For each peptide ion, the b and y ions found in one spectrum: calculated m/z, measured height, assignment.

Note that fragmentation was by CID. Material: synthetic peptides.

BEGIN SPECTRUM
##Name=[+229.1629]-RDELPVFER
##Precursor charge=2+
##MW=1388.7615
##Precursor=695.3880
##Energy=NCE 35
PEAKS
304.162   2% y2
372.216   2% b4²⁺
386.271   39% b1
420.742   15% b5²⁺
451.230   7% y3
470.277   20% b6²⁺
501.298   98% b2
502.756   39% y8²⁺
543.811   13% b7²⁺
550.298   2% y4
608.332   89% b8²⁺
630.341   52% b3
647.351   30% y5
743.425   28% b4
760.435   100% y6
889.478   80% y7
939.546   20% b6
1004.505   80% y8
1086.615   15% b7
1215.657   85% b8
END SPECTRUM

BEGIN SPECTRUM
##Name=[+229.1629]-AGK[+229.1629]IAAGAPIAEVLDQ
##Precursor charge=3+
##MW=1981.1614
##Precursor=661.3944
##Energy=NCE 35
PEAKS
262.103   12% y2
358.229   2% b2
375.187   7% y3
414.789   6% b4²⁺
450.308   4% b5²⁺
474.256   5% y4
485.826   5% b6²⁺
514.337   2% b7²⁺
549.855   19% b8²⁺
598.382   4% b9²⁺
603.298   7% y5
654.924   2% b10²⁺
674.336   2% y6
690.442   18% b11²⁺
754.964   75% b12²⁺
804.498   100% b13²⁺
841.488   4% y15²⁺
861.040   65% b14²⁺
884.472   4% y8
918.553   100% b15²⁺
END SPECTRUM

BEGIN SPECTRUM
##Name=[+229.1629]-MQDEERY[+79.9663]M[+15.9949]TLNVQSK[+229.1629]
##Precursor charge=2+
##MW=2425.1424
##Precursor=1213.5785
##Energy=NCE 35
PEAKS
361.211   4% b1
376.276   10% y1
463.308   16% y2
489.269   8% b2
591.366   26% y3
604.296   100% b3
631.260   2% b7²⁺
690.435   16% y4
704.777   2% b8²⁺
733.339   23% b4
804.478   57% y5
862.381   53% b5
911.934   12% y12²⁺
917.562   21% y6
918.399   7% b12²⁺
969.448   5% y13²⁺
1018.482   22% b6
1025.944   6% b14²⁺
1165.645   52% y8
1261.512   4% b7
1408.674   10% y9
1509.595   1% b9
1564.776   8% y10
1622.679   16% b10
1693.818   2% y11
1736.722   11% b11
1822.861   16% y12
1835.791   13% b12
1963.849   7% b13
END SPECTRUM

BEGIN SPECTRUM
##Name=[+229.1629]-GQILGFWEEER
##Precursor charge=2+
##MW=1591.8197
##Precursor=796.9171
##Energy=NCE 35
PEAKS
287.192   21% b1
304.162   60% y2
415.250   71% b2
433.204   33% y3
528.334   75% b3
562.247   7% y4
641.418   82% b4
698.440   58% b5
748.326   28% y5
845.508   93% b6
895.394   18% y6
952.416   97% y7
1031.588   41% b7
1065.500   88% y8
1160.630   77% b8
1178.584   38% y9
1289.673   100% b9
1306.643   12% y10
1418.715   49% b10
END SPECTRUM

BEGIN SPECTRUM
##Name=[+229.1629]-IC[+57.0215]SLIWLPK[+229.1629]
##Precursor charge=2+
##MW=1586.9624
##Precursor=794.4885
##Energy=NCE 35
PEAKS
343.254   6% b1
376.276   13% y1
473.328   100% y2
503.285   6% b2
586.413   18% y3
590.317   11% b3
703.401   34% b4
772.492   29% y4
816.485   46% b5
885.576   13% y5
998.660   5% y6
1002.564   40% b6
1085.692   5% y7
1115.648   49% b7
1245.723   9% y8
END SPECTRUM

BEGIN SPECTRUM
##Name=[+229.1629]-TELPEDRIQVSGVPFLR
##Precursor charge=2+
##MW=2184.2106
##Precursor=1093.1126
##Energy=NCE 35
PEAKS
331.218   4% b1
460.260   21% b2
532.324   11% y4
573.345   22% b3
631.393   3% y5
636.383   28% y11²⁺
670.397   2% b4
688.414   8% y6
693.896   11% y12²⁺
705.893   2% b10²⁺
749.409   3% b11²⁺
758.418   2% y13²⁺
775.446   9% y7
777.920   4% b12²⁺
799.440   19% b5
806.944   18% y14²⁺
827.454   13% b13²⁺
863.486   100% y15²⁺
874.515   9% y8
875.980   8% b14²⁺
914.467   89% b6
928.007   4% y16²⁺
949.515   7% b15²⁺
1002.573   9% y9
1006.057   14% b16²⁺
1070.568   67% b7
1115.657   33% y10
1183.652   3% b8
1271.758   68% y11
1311.711   4% b9
1386.785   12% y12
1410.779   4% b10
1497.811   3% b11
1515.828   1% y13
1554.833   6% b12
1612.881   4% y14
1653.901   21% b13
1725.965   3% y15
1898.022   2% b15
END SPECTRUM

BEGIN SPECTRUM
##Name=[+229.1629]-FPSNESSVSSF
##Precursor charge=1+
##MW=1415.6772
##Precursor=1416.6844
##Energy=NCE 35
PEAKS
474.291   1% b2
561.323   5% b3
675.366   12% b4
742.325   1% y7
804.409   44% b5
856.368   1% y8
891.441   28% b6
978.473   66% b7
1040.453   62% y10
1077.541   100% b8
1164.573   55% b9
1251.605   40% b10
END SPECTRUM

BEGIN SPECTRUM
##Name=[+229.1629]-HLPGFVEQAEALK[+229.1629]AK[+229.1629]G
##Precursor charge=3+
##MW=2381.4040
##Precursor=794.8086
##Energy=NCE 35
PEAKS
367.229   14% b1
391.232   1% b5²⁺
431.300   1% y4²⁺
433.297   4% y2
480.313   17% b2
487.842   2% y5²⁺
504.334   5% y3
505.287   2% b7²⁺
523.360   7% y6²⁺
569.316   3% b8²⁺
577.366   1% b3
587.882   3% y7²⁺
604.835   3% b9²⁺
623.400   4% y8²⁺
634.387   2% b4
669.356   3% b10²⁺
687.429   9% y9²⁺
704.875   3% b11²⁺
751.951   6% y10²⁺
761.417   4% b12²⁺
781.456   3% b5
801.485   1% y11²⁺
861.592   6% y4
875.019   3% y12²⁺
880.524   2% b6
903.530   4% y13²⁺
940.046   9% b13²⁺
952.056   100% y14²⁺
974.676   5% y5
975.564   7% b14²⁺
1008.598   21% y15²⁺
1009.567   9% b7
1045.713   4% y6
1137.625   1% b8
1174.756   3% y7
1245.793   5% y8
1337.705   2% b10
END SPECTRUM

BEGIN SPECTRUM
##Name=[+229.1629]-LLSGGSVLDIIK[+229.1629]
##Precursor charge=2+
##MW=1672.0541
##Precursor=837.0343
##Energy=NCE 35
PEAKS
343.254   26% b1
376.276   45% y1
456.338   24% b2
489.360   20% y2
543.370   18% b3
600.392   8% b4
602.444   100% y3
657.413   10% b5
717.471   24% y4
744.445   28% b6
830.555   8% y5
843.514   13% b7
929.623   10% y6
956.598   16% b8
1016.655   8% y7
1071.625   94% b9
1073.677   13% y8
1130.698   23% y9
1184.709   22% b10
1217.730   33% y10
1297.793   22% b11
1330.814   24% y11
END SPECTRUM